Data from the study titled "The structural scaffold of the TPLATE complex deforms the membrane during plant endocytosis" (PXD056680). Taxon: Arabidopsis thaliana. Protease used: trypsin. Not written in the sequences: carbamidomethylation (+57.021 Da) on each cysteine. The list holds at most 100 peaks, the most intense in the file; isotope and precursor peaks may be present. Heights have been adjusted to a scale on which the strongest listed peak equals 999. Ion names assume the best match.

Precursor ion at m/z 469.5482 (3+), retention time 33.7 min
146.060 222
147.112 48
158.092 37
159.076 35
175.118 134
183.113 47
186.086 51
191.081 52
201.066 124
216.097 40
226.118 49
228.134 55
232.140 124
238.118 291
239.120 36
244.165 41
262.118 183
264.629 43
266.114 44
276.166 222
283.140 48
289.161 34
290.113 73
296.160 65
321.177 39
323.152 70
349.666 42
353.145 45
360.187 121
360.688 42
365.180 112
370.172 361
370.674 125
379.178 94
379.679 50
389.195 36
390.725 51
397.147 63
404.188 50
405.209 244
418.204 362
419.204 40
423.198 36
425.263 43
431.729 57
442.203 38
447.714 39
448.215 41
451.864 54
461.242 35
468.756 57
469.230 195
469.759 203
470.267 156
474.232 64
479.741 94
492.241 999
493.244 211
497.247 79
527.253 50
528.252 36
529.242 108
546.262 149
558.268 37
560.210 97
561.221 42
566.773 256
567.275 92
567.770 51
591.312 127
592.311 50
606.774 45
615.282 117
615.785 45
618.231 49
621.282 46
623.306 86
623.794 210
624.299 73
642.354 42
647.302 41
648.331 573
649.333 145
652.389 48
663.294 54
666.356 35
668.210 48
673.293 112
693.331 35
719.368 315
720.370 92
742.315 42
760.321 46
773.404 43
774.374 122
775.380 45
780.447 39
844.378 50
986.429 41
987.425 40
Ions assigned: 175.12: y1, 232.14: y2, 418.20: y4, 546.26: y5, 397.15: b4, 560.21: b5, 673.29: b6, 760.32: b7, 158.09: y1-NH3, 264.63: y5-H2O 2+, 742.32: b7-H2O, 419.20: y4 isotope
Top hit: SDGHYISTQGEGR
Posterior probability: 99%
Modified residues: none
Monoisotopic mass: 1405.6222 Da
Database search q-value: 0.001
Precursor neutral mass: 1405.623 Da
Termini: one end was not made by the enzyme